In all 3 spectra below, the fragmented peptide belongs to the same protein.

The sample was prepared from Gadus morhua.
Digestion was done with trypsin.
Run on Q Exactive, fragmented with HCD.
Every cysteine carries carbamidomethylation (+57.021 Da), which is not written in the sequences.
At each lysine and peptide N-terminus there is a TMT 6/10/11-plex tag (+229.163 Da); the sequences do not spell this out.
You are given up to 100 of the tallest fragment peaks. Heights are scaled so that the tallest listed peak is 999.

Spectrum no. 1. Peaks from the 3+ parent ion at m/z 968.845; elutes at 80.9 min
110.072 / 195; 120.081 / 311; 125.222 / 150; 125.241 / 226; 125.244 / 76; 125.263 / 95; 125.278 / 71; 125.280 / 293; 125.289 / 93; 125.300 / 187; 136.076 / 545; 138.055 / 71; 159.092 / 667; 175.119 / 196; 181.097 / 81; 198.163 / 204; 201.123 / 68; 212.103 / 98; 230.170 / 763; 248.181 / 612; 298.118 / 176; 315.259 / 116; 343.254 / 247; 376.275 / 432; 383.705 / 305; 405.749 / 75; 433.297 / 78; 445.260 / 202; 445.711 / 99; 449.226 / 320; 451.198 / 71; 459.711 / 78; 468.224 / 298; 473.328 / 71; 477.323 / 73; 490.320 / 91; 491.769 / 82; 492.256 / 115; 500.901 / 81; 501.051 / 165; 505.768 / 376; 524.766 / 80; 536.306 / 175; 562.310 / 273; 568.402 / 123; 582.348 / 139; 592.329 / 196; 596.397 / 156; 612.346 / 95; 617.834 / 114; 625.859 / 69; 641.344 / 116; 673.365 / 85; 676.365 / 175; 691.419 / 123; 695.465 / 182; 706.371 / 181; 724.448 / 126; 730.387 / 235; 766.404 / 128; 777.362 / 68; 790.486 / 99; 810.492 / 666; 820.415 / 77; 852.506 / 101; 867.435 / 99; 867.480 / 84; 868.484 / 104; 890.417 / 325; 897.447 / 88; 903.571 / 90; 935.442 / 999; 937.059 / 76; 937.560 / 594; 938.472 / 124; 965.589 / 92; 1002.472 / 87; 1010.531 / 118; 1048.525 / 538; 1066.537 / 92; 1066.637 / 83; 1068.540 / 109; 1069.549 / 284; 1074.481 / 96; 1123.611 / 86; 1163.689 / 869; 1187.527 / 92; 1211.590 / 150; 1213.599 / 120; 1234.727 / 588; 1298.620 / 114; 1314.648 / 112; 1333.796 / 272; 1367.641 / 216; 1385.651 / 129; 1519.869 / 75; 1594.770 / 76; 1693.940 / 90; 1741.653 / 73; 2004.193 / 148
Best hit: GSAFNNDLYSSWVAPTLQSHLLVR (prob. 99%)
Ion assignments:
* 175.12 = y1
* 724.45 = y6
* 852.51 = y7
* 965.59 = y8
* 1066.64 = y9
* 1163.69 = y10
* 582.35 = y10^2
* 1234.73 = y11
* 1333.80 = y12
* 1519.87 = y13
* 1693.94 = y15
* 445.26 = b3
* 592.33 = b4
* 706.37 = b5
* 820.42 = b6
* 935.44 = b7
* 1048.53 = b8
* 1211.59 = b9
* 1298.62 = b10
* 1385.65 = b11
* 1367.64 = b11-H2O
* 110.07 = imm. H
* 120.08 = imm. F
* 136.08 = imm. Y
* 159.09 = imm. W
* 230.17 = whole tag

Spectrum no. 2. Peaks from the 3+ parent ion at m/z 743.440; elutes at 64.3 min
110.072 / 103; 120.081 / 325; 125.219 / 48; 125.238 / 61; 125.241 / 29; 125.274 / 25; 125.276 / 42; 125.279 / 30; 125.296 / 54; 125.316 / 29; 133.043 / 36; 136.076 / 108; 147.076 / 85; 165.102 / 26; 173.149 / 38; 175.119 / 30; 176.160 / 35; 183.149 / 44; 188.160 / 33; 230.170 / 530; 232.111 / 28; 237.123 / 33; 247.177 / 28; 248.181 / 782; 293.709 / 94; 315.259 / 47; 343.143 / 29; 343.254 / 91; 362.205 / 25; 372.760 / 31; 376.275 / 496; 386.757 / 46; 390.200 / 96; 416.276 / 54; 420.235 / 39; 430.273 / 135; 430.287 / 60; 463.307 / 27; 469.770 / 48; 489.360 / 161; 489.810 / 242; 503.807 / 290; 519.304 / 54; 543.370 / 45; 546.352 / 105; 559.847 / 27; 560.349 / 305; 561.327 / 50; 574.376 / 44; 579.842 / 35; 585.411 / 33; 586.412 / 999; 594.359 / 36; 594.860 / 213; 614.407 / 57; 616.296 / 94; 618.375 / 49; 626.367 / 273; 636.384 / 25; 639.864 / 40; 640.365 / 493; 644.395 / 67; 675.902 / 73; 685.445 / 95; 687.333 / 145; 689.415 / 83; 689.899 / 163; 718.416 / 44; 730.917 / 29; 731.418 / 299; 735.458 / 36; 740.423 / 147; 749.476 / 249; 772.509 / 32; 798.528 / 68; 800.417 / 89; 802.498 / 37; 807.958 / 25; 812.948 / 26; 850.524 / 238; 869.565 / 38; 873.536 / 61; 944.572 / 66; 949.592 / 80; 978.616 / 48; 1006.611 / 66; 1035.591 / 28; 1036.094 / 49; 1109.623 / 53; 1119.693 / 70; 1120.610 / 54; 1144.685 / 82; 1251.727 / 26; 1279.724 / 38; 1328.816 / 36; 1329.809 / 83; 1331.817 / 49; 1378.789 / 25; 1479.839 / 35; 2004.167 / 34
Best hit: KGQSFLCVTYPLK (prob. 99%)
Ion assignments:
* 376.28 = y1
* 489.36 = y2
* 586.41 = y3
* 293.71 = y3^2
* 749.48 = y4
* 850.52 = y5
* 949.59 = y6
* 1109.62 = y7
* 772.51 = b3
* 386.76 = b3^2
* 430.27 = b4^2
* 1006.61 = b5
* 503.81 = b5^2
* 1119.69 = b6
* 560.35 = b6^2
* 1279.72 = b7
* 640.37 = b7^2
* 1378.79 = b8
* 689.90 = b8^2
* 1479.84 = b9
* 740.42 = b9^2
* 731.42 = b9-H2O^2
* 812.95 = b10-H2O^2
* 978.62 = a5
* 1251.73 = a7
* 120.08 = imm. F
* 133.04 = imm. C(cam)
* 136.08 = imm. Y
* 230.17 = whole tag

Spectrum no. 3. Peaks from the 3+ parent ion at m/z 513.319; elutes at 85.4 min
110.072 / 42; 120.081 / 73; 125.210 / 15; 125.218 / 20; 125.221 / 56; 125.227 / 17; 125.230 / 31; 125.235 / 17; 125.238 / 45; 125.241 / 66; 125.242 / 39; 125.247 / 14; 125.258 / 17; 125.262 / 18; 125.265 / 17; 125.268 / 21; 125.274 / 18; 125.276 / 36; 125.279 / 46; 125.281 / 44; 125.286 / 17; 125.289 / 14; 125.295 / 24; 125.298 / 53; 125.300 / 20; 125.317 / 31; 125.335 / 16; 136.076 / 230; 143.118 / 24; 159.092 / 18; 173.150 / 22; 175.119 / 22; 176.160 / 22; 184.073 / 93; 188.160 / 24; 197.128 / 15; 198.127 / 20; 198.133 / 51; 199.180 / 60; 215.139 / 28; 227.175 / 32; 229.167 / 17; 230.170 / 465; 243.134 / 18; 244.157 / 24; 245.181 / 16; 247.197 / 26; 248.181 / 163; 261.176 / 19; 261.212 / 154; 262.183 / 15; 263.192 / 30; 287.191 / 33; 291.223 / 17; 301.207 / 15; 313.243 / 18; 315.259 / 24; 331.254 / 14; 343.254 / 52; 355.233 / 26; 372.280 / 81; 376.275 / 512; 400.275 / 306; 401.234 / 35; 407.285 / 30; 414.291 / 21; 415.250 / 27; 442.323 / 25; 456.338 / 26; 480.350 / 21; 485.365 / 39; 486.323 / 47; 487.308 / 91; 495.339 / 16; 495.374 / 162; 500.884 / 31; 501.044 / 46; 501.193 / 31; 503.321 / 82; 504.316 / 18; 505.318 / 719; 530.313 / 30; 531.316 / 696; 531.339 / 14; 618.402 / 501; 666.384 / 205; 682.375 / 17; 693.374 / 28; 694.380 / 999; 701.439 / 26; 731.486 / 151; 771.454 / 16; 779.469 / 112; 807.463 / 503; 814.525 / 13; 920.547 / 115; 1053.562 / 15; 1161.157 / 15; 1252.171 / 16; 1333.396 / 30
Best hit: GLMYLLLEK (prob. 99%)
Ion assignments:
* 376.28 = y1
* 505.32 = y2
* 618.40 = y3
* 731.49 = y4
* 504.32 = y6^2
* 287.19 = b1
* 400.28 = b2
* 531.32 = b3
* 694.38 = b4
* 807.46 = b5
* 920.55 = b6
* 487.31 = y2-H2O
* 244.16 = y2-H2O^2
* 372.28 = a2
* 503.32 = a3
* 666.38 = a4
* 779.47 = a5
* 199.18 = internal LL-CO
* 215.14 = internal LE-CO
* 227.18 = internal LL
* 243.13 = internal LE
* 136.08 = imm. Y
* 230.17 = whole tag

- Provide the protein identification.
  Deoxyribonuclease-2-alpha (dnase2, A0A8C5A5M0).

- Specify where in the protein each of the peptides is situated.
  GLMYLLLEK (73-81), KGQSFLCVTYPLK (181-193), GSAFNNDLYSSWVAPTLQSHLLVR (266-289).

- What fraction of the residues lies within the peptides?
  The peptides include 46 of the 406 residues of the protein (11%).